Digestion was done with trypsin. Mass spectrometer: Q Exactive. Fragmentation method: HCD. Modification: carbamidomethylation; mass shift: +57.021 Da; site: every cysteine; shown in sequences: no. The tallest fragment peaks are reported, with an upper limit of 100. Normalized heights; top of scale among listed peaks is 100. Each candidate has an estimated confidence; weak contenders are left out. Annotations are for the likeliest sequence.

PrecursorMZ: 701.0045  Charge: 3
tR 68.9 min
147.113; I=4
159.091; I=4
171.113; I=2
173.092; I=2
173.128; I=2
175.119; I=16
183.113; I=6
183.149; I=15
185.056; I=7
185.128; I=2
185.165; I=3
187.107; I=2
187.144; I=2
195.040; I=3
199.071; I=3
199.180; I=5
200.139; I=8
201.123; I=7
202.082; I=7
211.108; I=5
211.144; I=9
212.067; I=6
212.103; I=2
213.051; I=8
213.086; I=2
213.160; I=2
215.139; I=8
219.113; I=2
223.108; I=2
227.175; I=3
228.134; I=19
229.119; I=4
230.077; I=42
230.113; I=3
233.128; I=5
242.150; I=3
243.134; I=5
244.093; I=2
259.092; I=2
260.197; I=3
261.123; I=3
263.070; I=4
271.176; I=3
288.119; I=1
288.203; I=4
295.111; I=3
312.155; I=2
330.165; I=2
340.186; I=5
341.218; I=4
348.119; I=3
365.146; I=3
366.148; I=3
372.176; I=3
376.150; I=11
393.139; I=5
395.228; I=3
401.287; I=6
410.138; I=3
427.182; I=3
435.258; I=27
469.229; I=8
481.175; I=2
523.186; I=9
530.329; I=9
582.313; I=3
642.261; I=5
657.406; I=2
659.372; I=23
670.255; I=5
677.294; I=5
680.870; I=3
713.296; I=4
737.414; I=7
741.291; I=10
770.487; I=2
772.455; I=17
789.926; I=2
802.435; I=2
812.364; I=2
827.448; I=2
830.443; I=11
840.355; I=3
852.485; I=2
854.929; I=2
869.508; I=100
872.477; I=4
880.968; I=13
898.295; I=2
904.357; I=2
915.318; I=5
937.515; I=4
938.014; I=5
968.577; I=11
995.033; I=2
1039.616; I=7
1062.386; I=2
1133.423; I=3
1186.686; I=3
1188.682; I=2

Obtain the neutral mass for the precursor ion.
The neutral mass is 2099.992 Da, from (m/z − 1.00728) × 3.

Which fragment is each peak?
175.119 y1 | 288.203 y2 | 401.287 y3 | 530.329 y4 | 659.372 y5 | 772.455 y6 | 869.508 y7 | 435.258 y7^2+ | 968.577 y8 | 1039.616 y9 | 1186.686 y10 | 854.929 y14^2+ | 230.077 b2 | 393.139 b3 | 915.318 b7 | 1062.386 b8 | 1133.423 b9 | 271.176 y2-NH3 | 852.485 y7-NH3 | 212.067 b2-H2O | 213.051 b2-NH3 | 898.295 b7-NH3 | 202.082 a2 | 365.146 a3 | 171.113 int AV | 183.149 int PL-CO | 199.180 int II-CO | 211.144 int PL | 215.139 int LE-CO | 219.113 int FA | 227.175 int II | 233.128 int YP-CO | 243.134 int LE | 259.092 int EE | 261.123 int YP | 263.070 int N(+0.98)M(+15.99) | 295.111 int M(+15.99)F | 340.186 int PLE | 366.148 int M(+15.99)FA | 372.176 int LEE | 376.150 int PYN(+0.98) | 410.138 int N(+0.98)M(+15.99)F | 469.229 int PLEE | 481.175 int N(+0.98)M(+15.99)FA | 523.186 int PYN(+0.98)M(+15.99) | 582.313 int PLEEI | 670.255 int PYN(+0.98)M(+15.99)F | 741.291 int PYN(+0.98)M(+15.99)FA

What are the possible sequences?
DNYPYN(+0.98)M(+15.99)FAVPLEEIIR - strong